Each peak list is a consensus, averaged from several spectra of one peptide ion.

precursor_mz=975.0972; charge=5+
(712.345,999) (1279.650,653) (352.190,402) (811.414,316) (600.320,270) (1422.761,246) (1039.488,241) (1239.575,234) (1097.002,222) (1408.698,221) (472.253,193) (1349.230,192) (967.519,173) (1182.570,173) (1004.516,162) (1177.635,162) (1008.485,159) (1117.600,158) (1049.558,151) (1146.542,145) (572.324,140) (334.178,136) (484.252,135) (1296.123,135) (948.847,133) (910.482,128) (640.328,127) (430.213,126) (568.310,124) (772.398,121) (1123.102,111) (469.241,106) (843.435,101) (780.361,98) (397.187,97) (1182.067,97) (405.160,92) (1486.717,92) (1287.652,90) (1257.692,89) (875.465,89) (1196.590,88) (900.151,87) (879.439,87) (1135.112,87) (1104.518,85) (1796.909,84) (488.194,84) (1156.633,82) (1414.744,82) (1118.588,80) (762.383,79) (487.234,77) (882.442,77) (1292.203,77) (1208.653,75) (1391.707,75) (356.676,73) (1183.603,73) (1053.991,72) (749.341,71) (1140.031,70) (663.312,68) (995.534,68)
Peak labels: y4 (484.252); y6 +PM (712.345); y6^2+ (356.676); y12 (1279.650); y12^2+ (640.328); y13 +E (1408.698); b4 (430.213); b5 +G (487.234); b6 +L (600.320); b8 +PN (811.414); b9 +V (910.482); b23^2+ (1156.633); b26^2+ +EAA (1292.203); b27^3+ +N(deam) (900.151); b34^2+ (1796.909); b28-NH3^2+ (1414.744); a6 (572.324); int(PFC(cam)) (405.160); int(PNTGV) (469.241); int(PNTGVV) (568.310)
Proposed sequence: C(cam)GIVGLPNVGKSTLFNALTKAGIEAAN(deam)FPFC(cam)TIEPNTGVVPMPDPR (70%); alternatively C(cam)GIVGLPN(deam)VGKSTLFNALTKAGIEAANFPFC(cam)TIEPNTGVVPMPDPR (10%); alternatively C(cam)GIVGLPNVGKSTLFN(deam)ALTKAGIEAANFPFC(cam)TIEPNTGVVPMPDPR (10%)
Protein match: Ribosome-binding ATPase YchF (ychF, P0ABU2) | Residues: 5-50 | Protein's organism: Escherichia coli

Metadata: Sample species: Escherichia coli. Note that fragmentation was by HCD.